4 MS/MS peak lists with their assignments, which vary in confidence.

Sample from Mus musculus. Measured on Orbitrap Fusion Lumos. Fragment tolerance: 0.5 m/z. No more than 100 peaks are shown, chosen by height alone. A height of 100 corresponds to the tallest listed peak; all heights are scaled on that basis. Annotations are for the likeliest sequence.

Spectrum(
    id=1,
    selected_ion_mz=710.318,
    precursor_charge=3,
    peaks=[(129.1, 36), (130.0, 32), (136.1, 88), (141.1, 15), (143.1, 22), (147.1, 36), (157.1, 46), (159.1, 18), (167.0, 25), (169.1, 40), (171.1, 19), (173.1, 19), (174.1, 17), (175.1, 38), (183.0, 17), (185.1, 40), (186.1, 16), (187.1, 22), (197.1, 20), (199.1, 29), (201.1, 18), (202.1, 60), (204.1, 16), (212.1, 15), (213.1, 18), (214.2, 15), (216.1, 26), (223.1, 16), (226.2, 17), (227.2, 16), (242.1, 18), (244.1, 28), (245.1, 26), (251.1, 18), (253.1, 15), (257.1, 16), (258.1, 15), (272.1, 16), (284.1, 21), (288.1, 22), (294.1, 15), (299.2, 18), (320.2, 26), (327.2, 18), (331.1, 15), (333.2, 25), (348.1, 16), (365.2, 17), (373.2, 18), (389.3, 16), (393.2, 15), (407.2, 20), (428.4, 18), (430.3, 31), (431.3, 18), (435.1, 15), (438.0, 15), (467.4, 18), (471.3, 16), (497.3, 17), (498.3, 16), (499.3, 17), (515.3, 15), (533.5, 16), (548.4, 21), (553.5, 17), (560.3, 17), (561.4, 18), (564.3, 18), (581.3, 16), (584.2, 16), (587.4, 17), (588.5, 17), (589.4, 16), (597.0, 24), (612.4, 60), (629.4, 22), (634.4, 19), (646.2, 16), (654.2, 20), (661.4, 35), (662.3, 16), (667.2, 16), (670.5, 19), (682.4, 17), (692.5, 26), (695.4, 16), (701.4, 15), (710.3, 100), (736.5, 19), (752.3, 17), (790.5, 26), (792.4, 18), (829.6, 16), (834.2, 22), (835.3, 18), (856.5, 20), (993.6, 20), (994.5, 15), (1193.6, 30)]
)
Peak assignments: none made
Best candidate: unidentified

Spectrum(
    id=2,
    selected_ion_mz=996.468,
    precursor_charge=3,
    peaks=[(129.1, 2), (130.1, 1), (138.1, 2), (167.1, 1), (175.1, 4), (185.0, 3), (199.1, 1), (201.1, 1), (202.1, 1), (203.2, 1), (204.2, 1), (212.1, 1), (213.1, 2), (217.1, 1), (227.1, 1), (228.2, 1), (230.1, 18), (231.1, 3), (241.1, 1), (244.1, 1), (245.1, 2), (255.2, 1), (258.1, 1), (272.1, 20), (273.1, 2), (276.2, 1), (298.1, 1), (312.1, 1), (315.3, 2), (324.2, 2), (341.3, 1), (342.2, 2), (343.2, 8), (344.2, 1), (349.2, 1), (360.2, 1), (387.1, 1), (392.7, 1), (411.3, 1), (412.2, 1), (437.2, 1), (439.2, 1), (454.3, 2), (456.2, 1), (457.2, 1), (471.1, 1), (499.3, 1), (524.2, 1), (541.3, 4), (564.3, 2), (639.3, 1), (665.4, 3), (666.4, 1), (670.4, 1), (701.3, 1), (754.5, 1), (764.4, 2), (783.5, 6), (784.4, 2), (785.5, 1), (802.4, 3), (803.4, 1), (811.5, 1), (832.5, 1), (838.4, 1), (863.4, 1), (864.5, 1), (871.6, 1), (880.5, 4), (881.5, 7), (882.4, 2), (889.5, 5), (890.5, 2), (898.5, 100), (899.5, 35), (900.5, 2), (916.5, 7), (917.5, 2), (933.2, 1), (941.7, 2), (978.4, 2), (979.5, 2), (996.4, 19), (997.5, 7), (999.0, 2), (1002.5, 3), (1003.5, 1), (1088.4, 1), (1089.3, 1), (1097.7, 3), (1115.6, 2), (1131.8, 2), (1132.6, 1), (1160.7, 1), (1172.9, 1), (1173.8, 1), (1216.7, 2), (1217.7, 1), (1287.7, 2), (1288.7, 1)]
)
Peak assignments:
230.1 → b2
343.2 → b3
175.1 → y1
665.4 → y6
802.4 → y7
1002.5 → y9
1115.6 → y10
1216.7 → y11
213.1 → b2-NH3
1217.7 → y11 isotope
666.4 → y6 isotope
803.4 → y7 isotope
1003.5 → y9 isotope
Best candidate: DNIIATS[+79.9663]PVDSNHQQATLLSHTSSSQR (85%) / DNIIAT[+79.9663]SPVDSNHQQATLLSHTSSSQR (10%)
Calculated mass: 2986.3782 Da; Protein: Astrotactin-1 (Astn1, Q61137)

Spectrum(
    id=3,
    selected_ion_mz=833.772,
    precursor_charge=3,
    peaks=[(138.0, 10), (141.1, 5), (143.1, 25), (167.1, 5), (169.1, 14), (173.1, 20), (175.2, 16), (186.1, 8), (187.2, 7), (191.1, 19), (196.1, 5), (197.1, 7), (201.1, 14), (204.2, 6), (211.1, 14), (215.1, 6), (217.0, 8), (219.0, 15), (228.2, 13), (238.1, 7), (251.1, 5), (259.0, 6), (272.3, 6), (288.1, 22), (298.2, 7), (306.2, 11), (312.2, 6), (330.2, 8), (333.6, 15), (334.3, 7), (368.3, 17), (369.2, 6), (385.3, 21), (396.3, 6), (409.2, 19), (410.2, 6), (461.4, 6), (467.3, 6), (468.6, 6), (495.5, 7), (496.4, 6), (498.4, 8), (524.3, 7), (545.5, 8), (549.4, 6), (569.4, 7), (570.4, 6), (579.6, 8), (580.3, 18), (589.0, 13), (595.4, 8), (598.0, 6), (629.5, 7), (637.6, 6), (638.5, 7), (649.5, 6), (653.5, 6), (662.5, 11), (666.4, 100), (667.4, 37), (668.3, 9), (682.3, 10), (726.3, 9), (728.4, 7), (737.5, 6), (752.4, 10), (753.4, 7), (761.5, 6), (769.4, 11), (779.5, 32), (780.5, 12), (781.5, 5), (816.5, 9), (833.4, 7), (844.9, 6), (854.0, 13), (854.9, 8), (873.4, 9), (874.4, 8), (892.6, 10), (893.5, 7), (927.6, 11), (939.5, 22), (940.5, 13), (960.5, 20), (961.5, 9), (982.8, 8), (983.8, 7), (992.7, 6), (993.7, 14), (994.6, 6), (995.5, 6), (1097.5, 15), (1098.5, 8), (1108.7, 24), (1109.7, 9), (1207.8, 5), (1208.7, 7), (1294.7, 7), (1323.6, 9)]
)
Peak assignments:
666.4 → y6
667.4 → y6 isotope
779.5 → y7
1108.7 → y10
288.1 → y2
939.5 → b10-H3PO4
385.3 → y3
368.3 → y3-NH3 or a4
175.2 → y1
993.7 → y9
211.1 → b2-NH3
940.5 → b10-H3PO4 isotope
228.2 → b2
780.5 → y7 isotope
769.4 → b8
892.6 → y8
682.3 → b7
752.4 → b8-NH3
1109.7 → y10 isotope
595.4 → b6
498.4 → y4
1294.7 → y12
569.4 → y5
893.5 → y8 isotope
298.2 → b6^2
994.6 → y9 isotope
396.3 → b4
761.5 → y7-H2O
598.0 → b13-H3PO4^2
649.5 → y6-NH3
467.3 → b5
1207.8 → y11
Best candidate: ARPAAQSSTS[+79.9663]PASVDTLLPALPLR (65%) / ARPAAQSST[+79.9663]SPASVDTLLPALPLR (20%) / ARPAAQSSTSPAS[+79.9663]VDTLLPALPLR (10%)
Protein: Centrosomal protein of 170 kDa protein B (Cep170b, Q80U49)

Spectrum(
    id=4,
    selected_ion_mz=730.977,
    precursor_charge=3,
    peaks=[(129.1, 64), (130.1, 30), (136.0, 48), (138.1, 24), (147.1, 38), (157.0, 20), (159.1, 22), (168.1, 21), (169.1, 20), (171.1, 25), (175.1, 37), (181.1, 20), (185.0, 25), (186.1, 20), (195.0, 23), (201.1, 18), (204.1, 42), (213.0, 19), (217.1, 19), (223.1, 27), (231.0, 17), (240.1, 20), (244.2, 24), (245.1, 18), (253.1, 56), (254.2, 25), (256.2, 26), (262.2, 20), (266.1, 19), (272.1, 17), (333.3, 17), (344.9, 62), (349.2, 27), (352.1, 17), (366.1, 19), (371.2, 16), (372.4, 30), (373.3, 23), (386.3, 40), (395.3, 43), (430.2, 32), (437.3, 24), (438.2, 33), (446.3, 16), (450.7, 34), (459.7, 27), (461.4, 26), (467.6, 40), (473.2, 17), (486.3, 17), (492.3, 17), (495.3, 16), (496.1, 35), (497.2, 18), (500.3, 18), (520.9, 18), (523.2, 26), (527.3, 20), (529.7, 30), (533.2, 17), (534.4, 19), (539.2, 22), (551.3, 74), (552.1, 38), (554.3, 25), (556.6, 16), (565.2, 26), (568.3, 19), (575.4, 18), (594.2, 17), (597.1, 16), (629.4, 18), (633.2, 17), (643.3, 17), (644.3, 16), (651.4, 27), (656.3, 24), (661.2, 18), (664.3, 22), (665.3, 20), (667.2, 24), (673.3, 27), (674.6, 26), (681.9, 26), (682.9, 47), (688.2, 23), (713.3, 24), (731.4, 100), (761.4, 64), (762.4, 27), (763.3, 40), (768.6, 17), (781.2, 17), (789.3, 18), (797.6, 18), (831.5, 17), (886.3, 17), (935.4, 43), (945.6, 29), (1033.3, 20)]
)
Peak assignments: none made
Best candidate: unassigned